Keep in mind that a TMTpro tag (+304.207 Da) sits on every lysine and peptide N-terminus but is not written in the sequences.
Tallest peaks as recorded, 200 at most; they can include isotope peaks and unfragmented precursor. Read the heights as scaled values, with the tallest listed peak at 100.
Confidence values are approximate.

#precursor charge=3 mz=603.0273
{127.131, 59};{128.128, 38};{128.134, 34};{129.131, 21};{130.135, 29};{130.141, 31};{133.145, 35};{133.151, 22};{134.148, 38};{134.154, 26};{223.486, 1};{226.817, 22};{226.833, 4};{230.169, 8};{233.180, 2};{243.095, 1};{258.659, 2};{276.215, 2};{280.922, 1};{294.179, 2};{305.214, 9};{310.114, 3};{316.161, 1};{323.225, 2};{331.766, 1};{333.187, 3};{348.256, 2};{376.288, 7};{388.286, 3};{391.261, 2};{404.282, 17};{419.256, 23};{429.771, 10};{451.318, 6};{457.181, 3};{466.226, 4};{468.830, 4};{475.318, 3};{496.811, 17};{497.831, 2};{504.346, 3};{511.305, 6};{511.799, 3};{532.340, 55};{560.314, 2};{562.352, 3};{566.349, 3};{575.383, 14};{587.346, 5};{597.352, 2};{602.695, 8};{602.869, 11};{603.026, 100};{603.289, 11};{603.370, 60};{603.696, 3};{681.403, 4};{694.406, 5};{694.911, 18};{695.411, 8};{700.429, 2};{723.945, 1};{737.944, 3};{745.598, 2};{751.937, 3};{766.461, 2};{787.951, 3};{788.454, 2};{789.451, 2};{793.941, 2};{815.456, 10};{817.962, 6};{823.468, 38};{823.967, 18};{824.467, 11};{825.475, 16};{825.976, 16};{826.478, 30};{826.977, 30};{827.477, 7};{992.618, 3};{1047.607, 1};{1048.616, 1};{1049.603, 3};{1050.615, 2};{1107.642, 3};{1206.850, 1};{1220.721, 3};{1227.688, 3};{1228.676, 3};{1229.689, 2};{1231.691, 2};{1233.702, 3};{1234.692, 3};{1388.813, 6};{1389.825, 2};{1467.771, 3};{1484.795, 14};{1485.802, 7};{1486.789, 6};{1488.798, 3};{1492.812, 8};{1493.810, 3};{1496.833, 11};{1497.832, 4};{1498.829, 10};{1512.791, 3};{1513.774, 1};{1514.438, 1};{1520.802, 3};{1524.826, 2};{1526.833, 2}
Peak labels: 127.131 (reporter ion), 128.128 (reporter ion), 128.134 (reporter ion), 129.131 (reporter ion), 130.135 (reporter ion), 130.141 (reporter ion), 133.145 (reporter ion), 133.151 (reporter ion), 134.148 (reporter ion), 134.154 (reporter ion), 305.214 (intact tag), 316.161 (y3-17), 333.187 (y3), 391.261 (a1), 419.256 (b1), 496.811 (y6^2), 560.314 (y5), 587.346 (b3), 597.352 (parent-17^3), 603.026 (parent^3), 681.403 (b7^2), 694.911 (y10^2), 695.411 (y10^2 isotope), 700.429 (b4), 737.944 (b8^2), 766.461 (b9^2), 815.456 (b5), 992.618 (y6), 1107.642 (y7), 1220.721 (y8), 1388.813 (y10), 1389.825 (y10 isotope)
Top hit: NPALDKNLGTR
Certainty: 99%
PTMs: only the fixed ones; Calculated mass: 1806.0609 Da; Error: -0.4 ppm; Backbone bonds with an ion: 8 of 10; Stretches of unproven order: P2-A3, T10-R11

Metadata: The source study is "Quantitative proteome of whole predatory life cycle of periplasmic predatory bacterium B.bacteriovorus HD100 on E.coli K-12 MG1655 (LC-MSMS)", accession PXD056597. The analysed material came from Bdellovibrio bacteriovorus HD100. Experimental condition: strain: HD100 and K-12 MG1655; material: cell pellet; genotype: wild type; medium: Ca/HEPES buffer. The proteins underwent trypsin digestion. Acquisition instrument: Orbitrap Fusion Lumos.